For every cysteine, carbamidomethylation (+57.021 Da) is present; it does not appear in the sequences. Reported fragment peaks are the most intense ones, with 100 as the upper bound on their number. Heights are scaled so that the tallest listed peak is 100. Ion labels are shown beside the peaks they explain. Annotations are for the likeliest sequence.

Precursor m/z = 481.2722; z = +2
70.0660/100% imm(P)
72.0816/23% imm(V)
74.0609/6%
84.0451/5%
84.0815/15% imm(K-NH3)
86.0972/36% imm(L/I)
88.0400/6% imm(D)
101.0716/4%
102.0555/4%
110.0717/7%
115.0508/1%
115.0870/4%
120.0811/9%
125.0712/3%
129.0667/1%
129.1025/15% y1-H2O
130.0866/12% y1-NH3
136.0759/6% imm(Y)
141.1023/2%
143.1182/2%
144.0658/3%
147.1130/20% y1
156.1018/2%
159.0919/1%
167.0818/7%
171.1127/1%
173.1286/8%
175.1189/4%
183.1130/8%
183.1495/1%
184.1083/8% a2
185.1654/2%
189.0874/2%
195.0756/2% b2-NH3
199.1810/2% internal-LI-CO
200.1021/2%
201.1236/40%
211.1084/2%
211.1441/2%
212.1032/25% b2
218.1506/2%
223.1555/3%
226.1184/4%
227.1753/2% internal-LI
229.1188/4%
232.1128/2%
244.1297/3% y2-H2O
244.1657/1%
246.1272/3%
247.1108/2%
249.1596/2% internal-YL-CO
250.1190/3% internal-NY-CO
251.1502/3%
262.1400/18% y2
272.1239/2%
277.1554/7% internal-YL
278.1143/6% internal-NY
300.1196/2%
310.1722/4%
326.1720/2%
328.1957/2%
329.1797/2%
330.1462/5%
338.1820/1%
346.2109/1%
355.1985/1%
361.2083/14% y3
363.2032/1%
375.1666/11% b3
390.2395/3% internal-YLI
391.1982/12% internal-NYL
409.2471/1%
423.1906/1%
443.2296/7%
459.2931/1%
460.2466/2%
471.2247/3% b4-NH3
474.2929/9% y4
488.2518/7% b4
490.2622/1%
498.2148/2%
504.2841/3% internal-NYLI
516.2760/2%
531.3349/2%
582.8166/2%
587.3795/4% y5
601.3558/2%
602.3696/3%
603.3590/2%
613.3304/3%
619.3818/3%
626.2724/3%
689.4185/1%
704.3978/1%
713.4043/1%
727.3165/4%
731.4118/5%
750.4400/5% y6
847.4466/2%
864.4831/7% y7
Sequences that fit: {"PNYLIVDK": 0.99}
Formula: C45H72N10O13; Theoretical neutral mass: 960.5280 Da; Precursor error: +1.9 ppm; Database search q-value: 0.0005; Residues whose order the peaks leave open: none

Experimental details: Enzyme: trypsin. Method used for fragmentation: HCD.